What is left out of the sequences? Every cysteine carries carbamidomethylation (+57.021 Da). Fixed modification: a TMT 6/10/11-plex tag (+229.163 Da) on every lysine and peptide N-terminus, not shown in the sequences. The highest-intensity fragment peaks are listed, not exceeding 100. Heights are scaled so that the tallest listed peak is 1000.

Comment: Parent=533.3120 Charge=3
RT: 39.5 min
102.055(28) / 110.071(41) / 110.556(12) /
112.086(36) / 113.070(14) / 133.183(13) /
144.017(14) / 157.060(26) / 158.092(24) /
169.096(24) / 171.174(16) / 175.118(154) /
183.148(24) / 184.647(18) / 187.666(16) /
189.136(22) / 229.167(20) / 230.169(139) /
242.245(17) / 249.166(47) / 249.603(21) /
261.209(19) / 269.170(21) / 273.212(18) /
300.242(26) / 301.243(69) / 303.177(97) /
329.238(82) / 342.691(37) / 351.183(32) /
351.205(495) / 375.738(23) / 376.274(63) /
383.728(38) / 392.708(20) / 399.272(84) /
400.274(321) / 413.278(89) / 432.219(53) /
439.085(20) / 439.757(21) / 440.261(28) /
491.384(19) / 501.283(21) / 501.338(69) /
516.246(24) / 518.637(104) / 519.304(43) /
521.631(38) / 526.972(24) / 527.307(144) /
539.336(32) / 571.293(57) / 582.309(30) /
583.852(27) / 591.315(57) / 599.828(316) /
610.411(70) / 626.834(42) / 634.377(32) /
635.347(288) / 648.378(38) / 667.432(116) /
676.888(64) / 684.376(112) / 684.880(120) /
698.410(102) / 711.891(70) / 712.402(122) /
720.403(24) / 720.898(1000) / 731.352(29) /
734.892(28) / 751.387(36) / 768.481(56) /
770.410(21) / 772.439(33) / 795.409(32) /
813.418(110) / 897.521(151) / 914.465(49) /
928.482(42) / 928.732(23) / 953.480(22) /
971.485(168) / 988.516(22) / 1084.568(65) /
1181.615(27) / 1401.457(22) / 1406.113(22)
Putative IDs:
1. VAPLGTELREGAR [confident, 99%]
Chemical formula: C66[13C]4H121N20[15N]O21
Mass error: -0.5 ppm
Bond coverage: 10 of 12
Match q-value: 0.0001
Species: Felis catus
Precursor neutral mass: 1596.914 Da
Annotation:
y6^2	351.21
b2	400.27
y11^2	599.83
y12^2	635.35
y9-NH3	971.49
y1	175.12
b7	897.52
p-H2O^3	527.31
tag ion	230.17
b12^2	712.40
b5	667.43
y6-NH3	684.38
y7-NH3	813.42
y3	303.18
b1	329.24
b4	610.41
a1	301.24
y10-NH3	1084.57
b11^2	676.89
y5-NH3	571.29
y11-NH3^2	591.32
b6	768.48
y4	432.22
y8-NH3	914.47
y12-NH3^2	626.83
b10^2	648.38
y6-NH3^2	342.69
Imm-R-NH3	112.09
Imm-E	102.06
b9^2	583.85
y11-NH3	1181.62
y1-NH3	158.09
internal-AP	169.10
y9	988.52

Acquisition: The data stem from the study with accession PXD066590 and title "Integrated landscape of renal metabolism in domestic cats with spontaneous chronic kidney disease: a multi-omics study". The sample originates from Felis catus. Conditions of this sample: material: kidney medulla. The digestion used trypsin. The instrument used was Orbitrap Fusion Lumos.